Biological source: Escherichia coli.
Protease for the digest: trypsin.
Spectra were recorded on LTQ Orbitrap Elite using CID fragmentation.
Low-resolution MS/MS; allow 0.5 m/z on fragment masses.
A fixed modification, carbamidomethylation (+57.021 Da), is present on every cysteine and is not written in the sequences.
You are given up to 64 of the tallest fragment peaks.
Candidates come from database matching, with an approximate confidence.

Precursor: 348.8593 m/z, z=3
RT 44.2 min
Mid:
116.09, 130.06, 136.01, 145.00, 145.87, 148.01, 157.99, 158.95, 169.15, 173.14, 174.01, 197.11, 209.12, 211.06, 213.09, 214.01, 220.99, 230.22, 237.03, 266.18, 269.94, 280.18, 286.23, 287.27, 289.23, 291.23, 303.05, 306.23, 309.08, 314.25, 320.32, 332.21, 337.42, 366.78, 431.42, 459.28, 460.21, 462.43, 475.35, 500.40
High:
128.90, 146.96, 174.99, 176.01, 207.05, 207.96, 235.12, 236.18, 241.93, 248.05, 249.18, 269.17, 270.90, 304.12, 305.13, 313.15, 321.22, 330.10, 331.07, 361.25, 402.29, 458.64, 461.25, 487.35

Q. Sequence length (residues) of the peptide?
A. 9 residues long.

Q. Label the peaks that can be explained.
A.
b2+: 128.90
immonium W: 158.95
y1+: 174.99
b3+: 241.93
y2+: 303.05
y4++: 309.08
b4+: 313.15
y5++: 366.78
y6++: 402.29
y7++: 458.64
y8++: 487.35

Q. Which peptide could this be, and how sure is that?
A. AGIADWQKR
Estimated confidence: 0.99

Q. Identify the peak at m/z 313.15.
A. It is b4+ at m/z 313.15: the first 4 residues (AGIA), charge 1+.

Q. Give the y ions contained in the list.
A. y1, y2, y4, y5, y6, y7 and y8.